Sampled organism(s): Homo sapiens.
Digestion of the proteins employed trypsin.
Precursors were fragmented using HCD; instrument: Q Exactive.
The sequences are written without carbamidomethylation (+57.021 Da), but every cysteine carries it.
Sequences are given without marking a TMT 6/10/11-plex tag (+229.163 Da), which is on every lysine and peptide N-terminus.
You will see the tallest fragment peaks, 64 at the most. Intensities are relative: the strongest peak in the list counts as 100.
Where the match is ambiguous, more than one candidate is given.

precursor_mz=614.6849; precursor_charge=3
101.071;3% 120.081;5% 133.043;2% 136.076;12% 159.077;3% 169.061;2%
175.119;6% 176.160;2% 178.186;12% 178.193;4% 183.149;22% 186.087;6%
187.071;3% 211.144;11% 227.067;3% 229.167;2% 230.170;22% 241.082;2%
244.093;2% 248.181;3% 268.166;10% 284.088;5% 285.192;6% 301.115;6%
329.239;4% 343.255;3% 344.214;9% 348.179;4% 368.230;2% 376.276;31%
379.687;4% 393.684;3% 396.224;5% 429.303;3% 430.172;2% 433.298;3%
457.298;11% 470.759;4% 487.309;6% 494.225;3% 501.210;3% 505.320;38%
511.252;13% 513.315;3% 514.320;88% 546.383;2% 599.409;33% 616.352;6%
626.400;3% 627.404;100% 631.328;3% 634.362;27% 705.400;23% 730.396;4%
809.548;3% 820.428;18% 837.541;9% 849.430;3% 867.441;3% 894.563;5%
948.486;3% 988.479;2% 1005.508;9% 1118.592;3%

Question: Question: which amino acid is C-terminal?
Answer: Lysine, symbol K.

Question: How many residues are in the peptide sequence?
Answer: The peptide has 13 residues.

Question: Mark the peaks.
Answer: y1 +K (376.276), y2 +E (505.320), y3 +E (634.362), y4 +A (705.400), y5 +D (820.428), y6 +Q (948.486), y7 +G (1005.508), y8 +L (1118.592), b1 +N (344.214), b2 +L (457.298), b3 +G (514.320), b4 +I (627.404), b6 +PL (837.541), b7 +G (894.563), y2-18 (487.309), y3-18 (616.352), y7-17 (988.479), a2 (429.303), a4 (599.409), a6 (809.548), int(DA-28) (159.077), int(IP-28) (183.149), int(GQ) (186.087), int(DA) (187.071), int(IP) (211.144), int(QD) (244.093), int(GIP) (268.166), int(GQD) (301.115), int(PLGQ) (396.224), int(PLGQD) (511.252), imm. Q (101.071), whole tag (230.170)

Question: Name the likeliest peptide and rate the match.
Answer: NLGIPLGQDAEEK [0.99]

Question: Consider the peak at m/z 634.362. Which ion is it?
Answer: m/z 634.362 = y3; the last 3 residues (EEK), charge 1+.

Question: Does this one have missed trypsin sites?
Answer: Missed sites: 0.

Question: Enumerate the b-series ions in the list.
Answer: b1, b2, b3, b4, b6 and b7.

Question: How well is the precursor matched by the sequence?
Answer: The calculated m/z equals 614.6840; accordingly, the error equals +1.5 ppm.